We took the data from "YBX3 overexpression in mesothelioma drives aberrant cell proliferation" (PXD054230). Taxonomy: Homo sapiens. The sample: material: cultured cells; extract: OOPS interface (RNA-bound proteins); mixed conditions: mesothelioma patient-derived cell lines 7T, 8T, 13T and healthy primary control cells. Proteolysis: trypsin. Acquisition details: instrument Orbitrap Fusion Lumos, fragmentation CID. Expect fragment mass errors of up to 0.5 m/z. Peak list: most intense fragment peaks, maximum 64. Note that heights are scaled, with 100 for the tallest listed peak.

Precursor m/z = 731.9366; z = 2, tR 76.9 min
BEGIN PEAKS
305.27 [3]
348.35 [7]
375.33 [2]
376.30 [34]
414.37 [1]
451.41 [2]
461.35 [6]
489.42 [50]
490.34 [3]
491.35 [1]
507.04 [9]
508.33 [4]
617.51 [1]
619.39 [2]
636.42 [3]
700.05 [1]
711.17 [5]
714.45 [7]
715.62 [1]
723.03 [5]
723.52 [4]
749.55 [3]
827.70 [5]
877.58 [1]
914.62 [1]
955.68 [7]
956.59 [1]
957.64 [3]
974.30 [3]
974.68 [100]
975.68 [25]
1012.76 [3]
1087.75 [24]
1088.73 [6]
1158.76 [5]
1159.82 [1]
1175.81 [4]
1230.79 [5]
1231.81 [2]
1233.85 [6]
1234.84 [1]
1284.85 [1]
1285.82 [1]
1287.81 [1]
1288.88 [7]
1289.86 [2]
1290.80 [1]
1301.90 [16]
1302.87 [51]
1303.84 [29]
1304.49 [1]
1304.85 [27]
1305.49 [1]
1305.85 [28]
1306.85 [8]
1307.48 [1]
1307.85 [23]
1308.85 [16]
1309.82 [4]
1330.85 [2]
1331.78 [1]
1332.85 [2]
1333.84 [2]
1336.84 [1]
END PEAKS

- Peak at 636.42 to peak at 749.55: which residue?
  They sit 113.13 apart, and that matches leucine or isoleucine (L/I) (residue mass 113.08).

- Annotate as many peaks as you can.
  508.33 -> y4, 636.42 -> y5, 749.55 -> y6, 375.33 -> y6^2, 974.68 -> y8, 1087.75 -> y9, 376.30 -> b1, 489.42 -> b2, 714.45 -> b4, 827.70 -> b5, 955.68 -> b6, 1012.76 -> b7, 1175.81 -> b8, 1288.88 -> b9, 957.64 -> y8-17, 1158.76 -> b8-17, 348.35 -> a1, 461.35 -> a2, 723.03 -> precursor-18^2, 715.62 -> b4+i, 975.68 -> y8+i, 1088.73 -> y9+i, 1159.82 -> b8-17+i, 1289.86 -> b9+i

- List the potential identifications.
  (tmtpro)-AIPQLQGYLR (almost certain)

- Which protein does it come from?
  Large ribosomal subunit protein eL6 (RPL6, Q02878), residues 263 to 272.

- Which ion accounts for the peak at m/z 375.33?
  The peak at m/z 375.33 belongs to y6^2, i.e. the last 6 residues (LQGYLR), charge 2+.

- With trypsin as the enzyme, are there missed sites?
  No, none.